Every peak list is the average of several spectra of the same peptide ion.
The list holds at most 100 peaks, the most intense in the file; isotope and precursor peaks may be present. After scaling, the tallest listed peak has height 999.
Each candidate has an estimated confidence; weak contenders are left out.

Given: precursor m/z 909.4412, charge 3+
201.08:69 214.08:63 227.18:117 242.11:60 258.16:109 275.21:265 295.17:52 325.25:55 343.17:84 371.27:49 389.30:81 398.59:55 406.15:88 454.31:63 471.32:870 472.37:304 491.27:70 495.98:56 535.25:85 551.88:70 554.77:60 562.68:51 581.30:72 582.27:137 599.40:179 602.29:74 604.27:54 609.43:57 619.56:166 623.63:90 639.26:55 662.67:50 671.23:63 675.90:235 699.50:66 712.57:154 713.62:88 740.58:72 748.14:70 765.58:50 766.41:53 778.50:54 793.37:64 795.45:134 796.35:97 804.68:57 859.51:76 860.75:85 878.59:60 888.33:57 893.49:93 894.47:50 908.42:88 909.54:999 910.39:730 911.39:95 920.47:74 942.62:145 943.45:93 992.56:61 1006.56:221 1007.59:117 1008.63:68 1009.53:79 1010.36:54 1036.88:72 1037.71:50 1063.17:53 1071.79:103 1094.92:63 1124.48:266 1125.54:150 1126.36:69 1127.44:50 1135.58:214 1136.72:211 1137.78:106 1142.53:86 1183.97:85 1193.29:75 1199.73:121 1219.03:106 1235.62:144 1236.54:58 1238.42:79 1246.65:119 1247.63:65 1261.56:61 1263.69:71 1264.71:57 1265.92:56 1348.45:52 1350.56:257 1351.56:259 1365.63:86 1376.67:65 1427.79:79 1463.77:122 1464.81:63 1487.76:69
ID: IIN[Deamidated]GGEHADNNVDIQEFM[Oxidation]IQPVGAK (confidence 85%) or IINGGEHADNN[Deamidated]VDIQEFM[Oxidation]IQPVGAK (confidence 10%) or IINGGEHADN[Deamidated]NVDIQEFM[Oxidation]IQPVGAK (confidence 5%)
These differ only in where the modification sits.
Elemental formula: C117H184N32O41S
Bonds covered: 14 of 24
Source protein: Enolase (eno, P0A6P9)
Species: Escherichia coli
Residues whose order the peaks leave open: G4-E6, H7-A8, D9-V12, P21-V22, G23-K25
Explained peaks (first sequence): 275.21 y3 +GAK, 471.32 y5 +PV, 599.40 y6 +Q, 712.57 y7 +I, 859.51 y8 +M[Oxidation], 1006.56 y9 +F, 1135.58 y10 +E, 1263.69 y11 +Q, 1376.67 y12 +I, 1071.79 y19++, 1193.29 y22++ +GGE, 227.18 b2 +II, 793.37 b8, 1235.62 b12, 1350.56 b13 +D, 675.90 b13++, 1463.77 b14 +I, 201.08 y2-NH3, 258.16 y3-NH3, 454.31 y5-NH3, 581.30 y6-H2O, 325.25 b3-NH3, 609.43 b12-H2O++, 371.27 a4, 472.37 y5 M+1, 713.62 y7 M+1, 1007.59 y9 M+1, 1236.54 b12 M+1, 1264.71 y11 M+1, 1351.56 b13 M+1, 1464.81 b14 M+1

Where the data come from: Sample from Escherichia coli. Acquired with HCD fragmentation. Fragment m/z values are accurate only to about 0.5.